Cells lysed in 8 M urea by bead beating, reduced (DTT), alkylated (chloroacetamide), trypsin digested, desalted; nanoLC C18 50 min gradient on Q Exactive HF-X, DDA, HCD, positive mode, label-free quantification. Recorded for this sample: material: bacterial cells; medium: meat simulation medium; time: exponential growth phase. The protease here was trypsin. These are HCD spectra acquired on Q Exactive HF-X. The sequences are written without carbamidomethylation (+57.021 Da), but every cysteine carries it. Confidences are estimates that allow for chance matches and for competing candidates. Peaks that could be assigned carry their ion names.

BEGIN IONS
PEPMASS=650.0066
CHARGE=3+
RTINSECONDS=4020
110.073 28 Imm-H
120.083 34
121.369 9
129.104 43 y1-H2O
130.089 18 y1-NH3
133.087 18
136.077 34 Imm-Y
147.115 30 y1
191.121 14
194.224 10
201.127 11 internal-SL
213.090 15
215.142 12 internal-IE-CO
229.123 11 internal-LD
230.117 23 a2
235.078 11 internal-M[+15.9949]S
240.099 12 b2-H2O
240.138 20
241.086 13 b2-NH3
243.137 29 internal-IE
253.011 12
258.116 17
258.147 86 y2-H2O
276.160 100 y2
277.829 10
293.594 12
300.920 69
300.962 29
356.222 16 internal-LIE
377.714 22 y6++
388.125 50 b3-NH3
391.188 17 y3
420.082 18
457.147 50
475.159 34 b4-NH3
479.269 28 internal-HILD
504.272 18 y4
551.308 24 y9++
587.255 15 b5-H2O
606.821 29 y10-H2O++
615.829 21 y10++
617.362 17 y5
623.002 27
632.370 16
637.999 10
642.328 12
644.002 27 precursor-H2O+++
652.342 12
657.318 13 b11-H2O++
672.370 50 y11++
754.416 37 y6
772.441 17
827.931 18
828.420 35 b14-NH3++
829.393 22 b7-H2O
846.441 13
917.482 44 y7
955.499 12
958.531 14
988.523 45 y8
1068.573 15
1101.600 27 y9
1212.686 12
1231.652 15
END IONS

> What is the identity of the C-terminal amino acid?
Lysine, written K.

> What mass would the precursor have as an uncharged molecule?
1946.998 Da [(m/z − 1.00728) × 3].

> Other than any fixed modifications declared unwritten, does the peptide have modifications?
Yes, the peptide carries oxidation on M3.

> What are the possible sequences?
QEM[+15.9949]SLIELAYHILDEK (confident, 99%)